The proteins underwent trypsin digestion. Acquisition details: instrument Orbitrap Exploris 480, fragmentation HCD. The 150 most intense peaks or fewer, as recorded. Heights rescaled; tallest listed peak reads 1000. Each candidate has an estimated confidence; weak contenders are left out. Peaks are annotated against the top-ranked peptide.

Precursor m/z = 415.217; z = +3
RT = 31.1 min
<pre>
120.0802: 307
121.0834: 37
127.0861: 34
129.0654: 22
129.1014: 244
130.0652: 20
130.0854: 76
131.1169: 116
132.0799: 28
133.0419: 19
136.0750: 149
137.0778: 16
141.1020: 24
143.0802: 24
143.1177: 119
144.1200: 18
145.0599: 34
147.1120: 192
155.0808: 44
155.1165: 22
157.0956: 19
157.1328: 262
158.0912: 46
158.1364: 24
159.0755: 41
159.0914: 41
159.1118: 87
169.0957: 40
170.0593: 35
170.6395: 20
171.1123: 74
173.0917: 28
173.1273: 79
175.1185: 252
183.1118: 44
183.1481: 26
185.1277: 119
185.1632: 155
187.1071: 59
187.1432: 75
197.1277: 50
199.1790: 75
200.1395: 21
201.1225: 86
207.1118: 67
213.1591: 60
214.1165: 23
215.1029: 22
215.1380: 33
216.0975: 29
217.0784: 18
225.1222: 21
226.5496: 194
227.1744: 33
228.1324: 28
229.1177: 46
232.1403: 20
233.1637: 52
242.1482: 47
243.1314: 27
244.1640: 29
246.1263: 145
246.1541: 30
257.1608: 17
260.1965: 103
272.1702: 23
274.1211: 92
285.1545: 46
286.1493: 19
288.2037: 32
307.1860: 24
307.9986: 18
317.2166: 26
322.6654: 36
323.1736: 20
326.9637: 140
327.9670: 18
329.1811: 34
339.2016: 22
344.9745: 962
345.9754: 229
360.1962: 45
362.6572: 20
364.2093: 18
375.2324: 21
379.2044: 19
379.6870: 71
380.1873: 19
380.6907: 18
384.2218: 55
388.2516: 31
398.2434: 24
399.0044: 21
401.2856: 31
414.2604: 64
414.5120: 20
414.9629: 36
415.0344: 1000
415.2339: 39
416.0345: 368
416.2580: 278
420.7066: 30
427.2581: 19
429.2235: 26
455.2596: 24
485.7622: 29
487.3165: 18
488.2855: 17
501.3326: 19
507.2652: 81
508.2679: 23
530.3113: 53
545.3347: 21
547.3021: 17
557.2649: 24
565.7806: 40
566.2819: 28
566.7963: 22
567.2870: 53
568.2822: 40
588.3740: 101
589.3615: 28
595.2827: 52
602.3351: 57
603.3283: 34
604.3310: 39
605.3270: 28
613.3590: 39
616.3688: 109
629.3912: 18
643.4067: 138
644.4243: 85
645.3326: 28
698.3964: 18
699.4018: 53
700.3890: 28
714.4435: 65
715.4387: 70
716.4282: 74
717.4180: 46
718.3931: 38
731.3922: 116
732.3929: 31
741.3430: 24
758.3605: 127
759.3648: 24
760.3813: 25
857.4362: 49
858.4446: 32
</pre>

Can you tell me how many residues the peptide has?
Residues: 10.

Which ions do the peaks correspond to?
120.0802 immonium F
175.1185 y1
246.1263 a2
758.3605 y6
274.1211 b2
507.2652 y4
379.6870 y6++
857.4362 y7
158.0912 y1-NH3
360.1962 y3
565.7806 y9++
121.0834 immonium F iso1
322.6654 y5++
858.4446 y7 iso1
420.7066 y7-NH3++
485.7622 y8++
566.2819 y9++ iso1
429.2235 y7++
557.2649 y9-NH3++
759.3648 y6 iso1
741.3430 y6-NH3
508.2679 y4 iso1
232.1403 y2
133.0419 immonium C(cam)
380.1873 y6++ iso1
380.6907 y6++ iso2

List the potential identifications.
1. IC(+57.02)LVNHFQGR, probability 0.99

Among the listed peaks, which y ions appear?
y1, y2, y3, y4, y5, y6, y7, y8 and y9.

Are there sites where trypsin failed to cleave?
Count: 0.

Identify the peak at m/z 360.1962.
Assignment for m/z 360.1962: y3, i.e. the last 3 residues (QGR), charge 1+.